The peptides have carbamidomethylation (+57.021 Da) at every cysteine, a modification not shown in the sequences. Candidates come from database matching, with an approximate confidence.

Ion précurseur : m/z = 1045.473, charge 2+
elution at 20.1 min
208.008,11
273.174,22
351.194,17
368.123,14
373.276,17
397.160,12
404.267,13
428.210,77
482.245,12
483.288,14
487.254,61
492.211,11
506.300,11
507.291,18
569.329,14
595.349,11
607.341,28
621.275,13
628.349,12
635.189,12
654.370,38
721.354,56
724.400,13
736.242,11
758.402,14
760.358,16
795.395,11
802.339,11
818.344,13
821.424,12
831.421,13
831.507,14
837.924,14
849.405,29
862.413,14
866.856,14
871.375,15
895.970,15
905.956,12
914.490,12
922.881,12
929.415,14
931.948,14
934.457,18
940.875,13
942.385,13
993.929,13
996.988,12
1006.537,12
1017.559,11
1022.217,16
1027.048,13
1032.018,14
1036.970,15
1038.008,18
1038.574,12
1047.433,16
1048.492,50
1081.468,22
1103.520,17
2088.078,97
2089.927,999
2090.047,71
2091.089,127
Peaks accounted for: y4 at 506.300, y5 at 607.341, y11++ at 621.275, y15++ at 802.339, y16++ at 866.856, b4 at 487.254, b6 at 721.354, b8 at 849.405, b7-H2O at 760.358, precursor-NH3++ at 1036.970, precursor at 2089.927
Peptide matches:
1. PLFEFSGACAGCGETPYVK [0.75]
Observed mass: 2088.931 Da

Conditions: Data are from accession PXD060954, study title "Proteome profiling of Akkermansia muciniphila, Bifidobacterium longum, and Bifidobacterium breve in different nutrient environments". Sample from Akkermansia muciniphila ATCC BAA-835. Conditions of this sample: strain: ATCC BAA-835; treatment: monoculture; medium: BHI base medium; material: cell pellet; time: 24 h. Protease: trypsin. The mass spectrometer used for acquisition was timsTOF Pro.